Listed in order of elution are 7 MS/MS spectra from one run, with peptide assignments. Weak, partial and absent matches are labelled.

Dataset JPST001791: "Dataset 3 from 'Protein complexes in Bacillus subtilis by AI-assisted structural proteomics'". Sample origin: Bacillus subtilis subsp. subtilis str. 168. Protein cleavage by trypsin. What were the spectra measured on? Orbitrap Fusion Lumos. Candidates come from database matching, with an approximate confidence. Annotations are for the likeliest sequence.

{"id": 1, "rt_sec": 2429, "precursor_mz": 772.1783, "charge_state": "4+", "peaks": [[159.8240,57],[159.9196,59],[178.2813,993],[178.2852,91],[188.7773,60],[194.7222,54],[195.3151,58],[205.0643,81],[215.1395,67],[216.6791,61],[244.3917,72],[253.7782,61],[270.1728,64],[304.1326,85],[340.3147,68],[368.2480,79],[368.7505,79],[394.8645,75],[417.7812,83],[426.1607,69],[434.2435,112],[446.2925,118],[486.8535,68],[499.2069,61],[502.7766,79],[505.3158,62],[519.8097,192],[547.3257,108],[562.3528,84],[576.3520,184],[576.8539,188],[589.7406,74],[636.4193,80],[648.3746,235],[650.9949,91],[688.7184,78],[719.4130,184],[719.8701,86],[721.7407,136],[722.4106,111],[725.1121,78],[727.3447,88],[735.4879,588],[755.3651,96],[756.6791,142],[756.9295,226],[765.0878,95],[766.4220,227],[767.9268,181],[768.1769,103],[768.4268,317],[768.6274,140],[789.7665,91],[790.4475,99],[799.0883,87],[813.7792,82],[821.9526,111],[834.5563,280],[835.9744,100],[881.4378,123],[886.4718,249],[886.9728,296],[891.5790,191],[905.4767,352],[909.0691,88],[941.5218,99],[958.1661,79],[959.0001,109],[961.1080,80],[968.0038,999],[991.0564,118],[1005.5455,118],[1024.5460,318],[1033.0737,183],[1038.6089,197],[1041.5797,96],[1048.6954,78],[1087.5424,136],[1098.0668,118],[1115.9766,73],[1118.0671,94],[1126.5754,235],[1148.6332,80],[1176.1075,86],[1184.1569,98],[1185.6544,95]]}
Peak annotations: {"434.2435": "y3 +C[+71.0371]LK", "547.3257": "y4 +L", "648.3746": "y5 +T", "719.4130": "y6 +A", "790.4475": "y7 +A", "905.4767": "y8 +D", "502.7766": "y9²⁺ +V", "821.9526": "y15²⁺", "886.4718": "y16²⁺ +E", "968.0038": "y17²⁺ +Y", "1024.5460": "y18²⁺ +I", "1098.0668": "y19²⁺ +M[+15.9949]", "1126.5754": "y20²⁺ +G", "1176.1075": "y21²⁺ +V", "636.4193": "b6", "735.4879": "b7 +V", "368.2480": "b7²⁺", "834.5563": "b8 +V", "417.7812": "b8²⁺", "891.5790": "b9 +G", "446.2925": "b9²⁺", "1038.6089": "b10 +M[+15.9949]", "519.8097": "b10²⁺", "576.3520": "b11²⁺ +I", "722.4106": "b13²⁺ +YE", "835.9744": "b15²⁺ +AR", "941.5218": "b17²⁺ +PN", "991.0564": "b18²⁺ +V", "1041.5797": "b19²⁺ +T", "1148.6332": "b21²⁺ +VD", "1184.1569": "b22²⁺ +A", "789.7665": "b22³⁺", "959.0001": "y17-H2O²⁺", "1118.0671": "y20-NH3²⁺", "1033.0737": "b19-NH3²⁺", "767.9268": "parent-NH3⁴⁺", "205.0643": "int(GM[+15.9949])", "215.1395": "int(TL)", "304.1326": "int(VGM[+15.9949])", "576.8539": "b11²⁺+i", "768.1769": "parent-NH3⁴⁺+i", "768.4268": "parent-NH3⁴⁺+2i", "886.9728": "y16²⁺+i"}
Peptide call: IRVPLGVVGM[+15.9949]IYEARPNVTVDAATLC[+71.0371]LK
Probability correct: 90%
Precursor neutral mass: 3084.684 Da

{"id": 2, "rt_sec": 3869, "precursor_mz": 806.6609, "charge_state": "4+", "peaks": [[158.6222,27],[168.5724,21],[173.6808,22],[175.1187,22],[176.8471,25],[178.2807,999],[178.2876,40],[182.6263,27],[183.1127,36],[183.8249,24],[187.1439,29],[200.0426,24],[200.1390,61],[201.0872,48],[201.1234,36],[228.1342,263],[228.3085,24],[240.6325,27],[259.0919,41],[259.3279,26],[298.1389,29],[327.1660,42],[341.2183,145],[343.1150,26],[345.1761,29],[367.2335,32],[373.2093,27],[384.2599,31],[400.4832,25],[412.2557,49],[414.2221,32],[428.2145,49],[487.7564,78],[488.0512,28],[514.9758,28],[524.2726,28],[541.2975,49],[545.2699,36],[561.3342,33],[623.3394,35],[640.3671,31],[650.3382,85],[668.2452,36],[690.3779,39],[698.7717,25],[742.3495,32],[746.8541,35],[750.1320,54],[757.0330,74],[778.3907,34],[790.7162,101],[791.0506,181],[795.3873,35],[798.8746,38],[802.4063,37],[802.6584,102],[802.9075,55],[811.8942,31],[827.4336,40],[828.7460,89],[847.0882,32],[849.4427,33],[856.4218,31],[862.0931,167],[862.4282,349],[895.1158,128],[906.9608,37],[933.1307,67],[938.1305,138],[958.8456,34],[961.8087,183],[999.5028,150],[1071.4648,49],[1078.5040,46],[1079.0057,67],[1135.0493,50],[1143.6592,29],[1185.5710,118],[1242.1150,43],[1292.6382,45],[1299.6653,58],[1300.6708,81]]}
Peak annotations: {"175.1187": "y1 +R", "561.3342": "y5", "690.3779": "y6 +E", "827.4336": "y7 +H", "414.2221": "y7²⁺", "487.7564": "y8²⁺ +F", "545.2699": "y9²⁺ +D", "1299.6653": "y11 +PI", "650.3382": "y11²⁺", "1078.5040": "y18²⁺", "1135.0493": "y19²⁺ +L", "757.0330": "y19³⁺", "1185.5710": "y20²⁺ +T", "790.7162": "y20³⁺", "1242.1150": "y21²⁺ +L", "1292.6382": "y22²⁺ +T", "862.0931": "y22³⁺", "895.1158": "y23³⁺ +V", "938.1305": "y24³⁺ +E", "961.8087": "y25³⁺ +A", "999.5028": "y26³⁺ +L", "778.3907": "y27⁴⁺ +N", "228.1342": "b2 +LN", "341.2183": "b3 +L", "412.2557": "b4 +A", "541.2975": "b5 +E", "640.3671": "b6 +V", "524.2726": "b5-NH3", "623.3394": "b6-NH3", "200.1390": "a2", "384.2599": "a4", "802.4063": "parent-NH3⁴⁺", "183.1127": "int(VT-H2O)", "201.0872": "int(AE)", "201.1234": "int(VT)", "428.2145": "int(NLAE)", "791.0506": "y20³⁺+i", "802.6584": "parent-NH3⁴⁺+i", "802.9075": "parent-NH3⁴⁺+2i", "862.4282": "y22³⁺+i", "1079.0057": "y18²⁺+i", "1300.6708": "y11+i"}
Peptide call: LNLAEVTLTLDNDDHFLPIDFHEVSVTR
Probability correct: 99%
Modified residues: none
Monoisotopic mass: 3222.6197 Da
Precursor neutral mass: 3222.614 Da

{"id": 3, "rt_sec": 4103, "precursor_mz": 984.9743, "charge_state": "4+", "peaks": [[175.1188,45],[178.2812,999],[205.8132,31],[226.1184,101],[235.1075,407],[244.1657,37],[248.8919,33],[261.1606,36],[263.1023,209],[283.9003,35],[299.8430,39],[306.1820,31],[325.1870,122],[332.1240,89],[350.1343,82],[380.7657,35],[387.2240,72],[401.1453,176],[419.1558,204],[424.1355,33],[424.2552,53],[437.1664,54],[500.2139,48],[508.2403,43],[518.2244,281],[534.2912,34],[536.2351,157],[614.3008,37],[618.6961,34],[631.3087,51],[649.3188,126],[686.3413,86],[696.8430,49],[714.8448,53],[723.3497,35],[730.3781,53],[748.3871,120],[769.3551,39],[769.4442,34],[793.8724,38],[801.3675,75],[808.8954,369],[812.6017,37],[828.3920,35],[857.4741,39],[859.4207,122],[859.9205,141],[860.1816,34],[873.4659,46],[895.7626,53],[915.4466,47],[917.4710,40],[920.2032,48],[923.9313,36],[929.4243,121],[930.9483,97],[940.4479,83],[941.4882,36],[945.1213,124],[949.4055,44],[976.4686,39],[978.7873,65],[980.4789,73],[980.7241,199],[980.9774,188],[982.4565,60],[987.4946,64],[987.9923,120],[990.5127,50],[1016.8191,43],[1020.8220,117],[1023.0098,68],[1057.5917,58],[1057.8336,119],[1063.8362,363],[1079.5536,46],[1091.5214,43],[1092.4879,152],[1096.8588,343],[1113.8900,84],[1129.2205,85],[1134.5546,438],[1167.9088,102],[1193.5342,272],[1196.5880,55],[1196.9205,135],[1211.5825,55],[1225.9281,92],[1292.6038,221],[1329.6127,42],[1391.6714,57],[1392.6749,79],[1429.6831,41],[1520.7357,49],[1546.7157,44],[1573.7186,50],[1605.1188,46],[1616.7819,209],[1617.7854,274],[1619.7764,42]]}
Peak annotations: {"175.1188": "y1 +R", "686.3413": "y5", "801.3675": "y6 +D", "929.4243": "y7 +Q", "1092.4879": "y8 +Y", "1193.5342": "y9 +T", "1292.6038": "y10 +V", "1391.6714": "y11 +V", "1616.7819": "y13 +PQ", "808.8954": "y13²⁺", "859.4207": "y14²⁺ +T", "980.4789": "y16²⁺ +LE", "1196.5880": "y30³⁺", "263.1023": "b2 +DF", "350.1343": "b3 +S", "437.1664": "b4 +S", "332.1240": "b3-H2O", "419.1558": "b4-H2O", "235.1075": "a2", "980.7241": "parent-NH3⁴⁺", "325.1870": "int(PQV)", "424.2552": "int(PQVV)", "859.9205": "y14²⁺+i", "980.9774": "parent-NH3⁴⁺+i", "1196.9205": "y30³⁺+i", "1392.6749": "y11+i", "1617.7854": "y13+i"}
Peptide call: DFSSILVELDFHQM[+15.9949]DLALETPQVVTYQDSC[+71.0371]HLR
Probability correct: 80%
Lower-ranked matches: DFSSIVLELDFHQM[+15.9949]DLALETPQVVTYQDSC[+71.0371]HLR, 5%
The peaks leave doubt about the order of one residue pair.
Precursor neutral mass: 3935.868 Da

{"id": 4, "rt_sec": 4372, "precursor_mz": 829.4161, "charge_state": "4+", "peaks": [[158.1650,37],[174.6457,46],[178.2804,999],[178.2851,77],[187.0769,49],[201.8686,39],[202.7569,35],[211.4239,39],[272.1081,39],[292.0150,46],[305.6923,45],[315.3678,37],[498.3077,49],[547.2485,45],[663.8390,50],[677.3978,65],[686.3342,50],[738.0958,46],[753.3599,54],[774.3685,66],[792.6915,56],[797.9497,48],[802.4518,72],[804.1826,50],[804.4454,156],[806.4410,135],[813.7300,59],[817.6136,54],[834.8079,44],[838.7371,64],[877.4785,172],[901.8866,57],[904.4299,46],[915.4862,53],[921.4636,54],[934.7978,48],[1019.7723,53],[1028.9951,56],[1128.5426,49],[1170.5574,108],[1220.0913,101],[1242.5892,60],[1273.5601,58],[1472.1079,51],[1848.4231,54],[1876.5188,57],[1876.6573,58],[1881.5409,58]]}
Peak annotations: {"677.3978": "y6", "806.4410": "y7 +E", "877.4785": "y8 +A", "753.3599": "y14²⁺"}
Peptide call: TDYIDM(+15.99)LLIHRPDPLMDPEGVAEAFQALK
Probability correct: 30%
Lower-ranked matches: TDYIDMLLIHRPDPLM(+15.99)DPEGVAEAFQALK, 25%
Same sequence; the site is what is uncertain.
Precursor neutral mass: 3313.635 Da

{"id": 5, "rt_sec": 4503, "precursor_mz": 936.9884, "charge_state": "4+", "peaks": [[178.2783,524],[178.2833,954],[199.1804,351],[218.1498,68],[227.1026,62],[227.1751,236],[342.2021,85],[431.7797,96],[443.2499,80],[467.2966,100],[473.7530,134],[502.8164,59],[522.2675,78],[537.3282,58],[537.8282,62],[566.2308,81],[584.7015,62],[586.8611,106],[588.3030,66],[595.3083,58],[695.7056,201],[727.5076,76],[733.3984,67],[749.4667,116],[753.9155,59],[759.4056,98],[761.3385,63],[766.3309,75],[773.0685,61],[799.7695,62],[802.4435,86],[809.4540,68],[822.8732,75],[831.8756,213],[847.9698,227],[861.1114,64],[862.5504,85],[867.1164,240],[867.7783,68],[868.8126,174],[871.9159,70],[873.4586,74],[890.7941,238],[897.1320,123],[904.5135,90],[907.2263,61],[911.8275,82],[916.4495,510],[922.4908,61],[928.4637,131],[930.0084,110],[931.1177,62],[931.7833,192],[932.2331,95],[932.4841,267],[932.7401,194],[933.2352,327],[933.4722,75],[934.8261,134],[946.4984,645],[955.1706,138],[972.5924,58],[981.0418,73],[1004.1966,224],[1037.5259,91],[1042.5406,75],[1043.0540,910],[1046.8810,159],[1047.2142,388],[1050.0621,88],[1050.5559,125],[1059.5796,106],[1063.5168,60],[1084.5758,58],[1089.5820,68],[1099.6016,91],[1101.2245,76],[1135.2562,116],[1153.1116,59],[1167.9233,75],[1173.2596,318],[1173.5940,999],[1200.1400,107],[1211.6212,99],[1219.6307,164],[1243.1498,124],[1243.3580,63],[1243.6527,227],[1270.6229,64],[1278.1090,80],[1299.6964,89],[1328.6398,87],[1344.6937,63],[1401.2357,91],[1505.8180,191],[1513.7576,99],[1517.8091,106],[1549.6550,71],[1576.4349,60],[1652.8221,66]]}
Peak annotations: {"218.1498": "y2 +AK", "727.5076": "y7", "972.5924": "y9 +C[+71.0371]A", "537.3282": "y10²⁺ +T", "1505.8180": "y14", "981.0418": "y19²⁺", "1047.2142": "y28³⁺", "1135.2562": "y30³⁺ +TY", "1173.5940": "y31³⁺ +D", "227.1751": "b2 +LI", "342.2021": "b3 +D", "443.2499": "b4 +T", "928.4637": "b15²⁺", "1063.5168": "b28³⁺", "1101.2245": "b29³⁺ +I", "588.3030": "b5-H2O", "199.1804": "a2", "932.4841": "parent-H2O⁴⁺", "932.7401": "parent-NH3⁴⁺", "537.8282": "y10²⁺+i"}
Peptide call: LIDTYQFM[+15.9949]EPLRNFAAQGKPMFGTC[+71.0371]AGLIILAK
Probability correct: 90%
Precursor neutral mass: 3743.924 Da

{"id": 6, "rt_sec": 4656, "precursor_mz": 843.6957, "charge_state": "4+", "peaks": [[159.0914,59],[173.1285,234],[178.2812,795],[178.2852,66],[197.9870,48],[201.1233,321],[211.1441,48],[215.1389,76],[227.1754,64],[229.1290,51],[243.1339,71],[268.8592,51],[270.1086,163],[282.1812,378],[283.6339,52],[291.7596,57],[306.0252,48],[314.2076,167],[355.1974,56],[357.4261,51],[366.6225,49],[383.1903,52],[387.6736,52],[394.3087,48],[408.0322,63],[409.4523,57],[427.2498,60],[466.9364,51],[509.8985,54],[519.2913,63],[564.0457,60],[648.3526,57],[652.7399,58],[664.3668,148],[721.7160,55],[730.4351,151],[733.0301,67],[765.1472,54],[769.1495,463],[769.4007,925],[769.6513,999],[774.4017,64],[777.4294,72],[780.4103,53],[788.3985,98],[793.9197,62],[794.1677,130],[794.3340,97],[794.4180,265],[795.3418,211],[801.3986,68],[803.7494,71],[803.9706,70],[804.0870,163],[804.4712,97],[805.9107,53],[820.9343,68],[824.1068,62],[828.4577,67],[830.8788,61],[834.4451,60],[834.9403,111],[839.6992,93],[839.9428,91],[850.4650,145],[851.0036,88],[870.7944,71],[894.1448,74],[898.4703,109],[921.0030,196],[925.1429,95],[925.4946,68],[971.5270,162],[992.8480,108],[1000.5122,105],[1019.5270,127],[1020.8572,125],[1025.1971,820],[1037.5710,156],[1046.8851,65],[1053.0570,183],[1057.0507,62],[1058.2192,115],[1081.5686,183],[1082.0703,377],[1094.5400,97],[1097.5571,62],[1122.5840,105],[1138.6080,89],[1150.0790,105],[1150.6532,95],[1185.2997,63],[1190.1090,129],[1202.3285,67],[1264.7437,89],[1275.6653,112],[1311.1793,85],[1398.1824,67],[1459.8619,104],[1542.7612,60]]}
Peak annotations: {"1037.5710": "y10", "519.2913": "y10²⁺", "1150.6532": "y11 +L", "1459.8619": "y14 +PVL", "730.4351": "y14²⁺", "803.9706": "y15²⁺ +F", "921.0030": "y17²⁺ +SM(+15.99)", "971.5270": "y18²⁺ +T", "1053.0570": "y19²⁺ +Y", "1081.5686": "y20²⁺ +G", "201.1233": "b2 +TV", "314.2076": "b3 +L", "1097.5571": "b10", "173.1285": "a2", "804.4712": "y15²⁺+i", "1082.0703": "y20²⁺+i"}
Peptide call: TVLLSSYAFDLGYTSM(+15.99)FPVLLGGGELHIVQK
Probability correct: 90%
Modified residues: oxidation on M16
Monoisotopic mass: 3370.7523 Da
Precursor neutral mass: 3370.754 Da

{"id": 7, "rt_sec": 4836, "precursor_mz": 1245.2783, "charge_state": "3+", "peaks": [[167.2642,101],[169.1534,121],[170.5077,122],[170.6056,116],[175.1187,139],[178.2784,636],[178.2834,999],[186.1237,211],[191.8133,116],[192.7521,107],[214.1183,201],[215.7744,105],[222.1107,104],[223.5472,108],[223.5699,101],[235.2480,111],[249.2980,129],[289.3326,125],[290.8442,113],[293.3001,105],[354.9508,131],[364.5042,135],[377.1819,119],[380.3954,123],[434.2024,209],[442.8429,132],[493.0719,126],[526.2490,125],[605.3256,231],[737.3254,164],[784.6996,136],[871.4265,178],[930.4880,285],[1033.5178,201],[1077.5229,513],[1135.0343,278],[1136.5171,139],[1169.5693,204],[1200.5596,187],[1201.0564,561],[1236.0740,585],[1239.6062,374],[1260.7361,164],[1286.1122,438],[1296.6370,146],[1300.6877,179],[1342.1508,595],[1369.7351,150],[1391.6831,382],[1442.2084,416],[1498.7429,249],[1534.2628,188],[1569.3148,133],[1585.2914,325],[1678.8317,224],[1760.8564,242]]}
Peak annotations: {"175.1187": "y1 +R", "605.3256": "y5", "930.4880": "y8 +PID", "1077.5229": "y18²⁺", "1135.0343": "y19²⁺ +D", "1200.5596": "y20²⁺ +M", "1236.0740": "y21²⁺ +A", "1342.1508": "y23²⁺ +IV", "1391.6831": "y24²⁺ +V", "1442.2084": "y25²⁺ +T", "1498.7429": "y26²⁺ +L", "1534.2628": "y27²⁺ +A", "1678.8317": "y30²⁺ +GMT", "214.1183": "b2 +NV", "377.1819": "b3 +Y", "434.2024": "b4 +G", "737.3254": "b7 +MTA", "186.1237": "a2", "1201.0564": "y20²⁺+i"}
Peptide call: NVYGMTALTVIVAMDPNNSWNHQVFPIDTDTIR as its M+1 isotope
Probability correct: 90%
Modified residues: none
Monoisotopic mass: 3731.8076 Da
Precursor neutral mass: 3732.813 Da (M+1 peak)